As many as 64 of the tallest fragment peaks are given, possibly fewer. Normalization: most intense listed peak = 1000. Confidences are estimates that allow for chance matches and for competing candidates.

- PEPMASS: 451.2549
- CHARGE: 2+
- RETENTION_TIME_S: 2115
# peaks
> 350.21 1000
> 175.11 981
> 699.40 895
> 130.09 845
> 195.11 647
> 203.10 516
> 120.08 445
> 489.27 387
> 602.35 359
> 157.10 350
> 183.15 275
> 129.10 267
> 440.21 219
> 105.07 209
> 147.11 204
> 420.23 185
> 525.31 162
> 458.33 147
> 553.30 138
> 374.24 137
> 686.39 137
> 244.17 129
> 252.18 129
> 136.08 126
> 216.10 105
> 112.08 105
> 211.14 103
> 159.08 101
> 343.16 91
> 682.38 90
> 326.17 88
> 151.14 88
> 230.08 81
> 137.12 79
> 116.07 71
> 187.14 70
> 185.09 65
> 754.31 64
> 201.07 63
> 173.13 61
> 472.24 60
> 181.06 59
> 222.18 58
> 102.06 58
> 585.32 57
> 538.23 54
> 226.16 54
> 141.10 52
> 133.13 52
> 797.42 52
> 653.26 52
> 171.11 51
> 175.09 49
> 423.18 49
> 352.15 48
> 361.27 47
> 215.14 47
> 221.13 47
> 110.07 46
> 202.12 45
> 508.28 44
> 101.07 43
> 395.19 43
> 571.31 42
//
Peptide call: TTPIDNLK (0.99)
PTMs: none; Mass error: +4.0 ppm; Intensity explained: 60%; Source protein: WD repeat-containing protein 17 (WDR17, Q8IZU2); Protein positions: 302-309; Species: Homo sapiens; Neutral mass: 900.495 Da; Residues whose order the peaks leave open: N6-L7
Peak assignments: {"y1-H2O": 129.10, "y1-NH3": 130.09, "y1": 147.11, "a2": 175.11, "internal PI-CO": 183.15, "b2-H2O": 185.09, "b2": 203.10, "internal PI": 211.14, "internal DN": 230.08, "internal PID": 326.17, "internal IDN": 343.16, "y6++": 350.21, "y3": 374.24, "internal PIDN": 440.21, "y4-NH3": 472.24, "y4": 489.27, "internal PIDNL": 553.30, "y5-NH3": 585.32, "y5": 602.35, "y6-NH3": 682.38, "y6": 699.40}

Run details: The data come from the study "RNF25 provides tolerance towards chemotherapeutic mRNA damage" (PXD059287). Derived from Homo sapiens. The study asks how cells tolerate RNA damage caused by the chemotherapeutic nucleoside analogue azacytidine, and identifies RNF25 as a resistance factor and GCN1/GCN2 as mediators of the integrated stress response. Triple-SILAC-labelled HAP1 cells of different genotypes (control AAVS, RNF25, GCN1 or GCN2 knockout) were treated with cytidine or azacytidine for 4 hours. Labels were pooled, and ubiquitylome (diGly) and phosphoproteome enrichments were analysed. Conditions of this sample: strain: HAP1; material: cells; dose: 5 µM; time: 4 hours; extract: diGly (ubiquitin remnant) peptide enrichment. Peptides were produced with trypsin as the protease. The instrument in this experiment was Q Exactive Plus; ions were fragmented by HCD.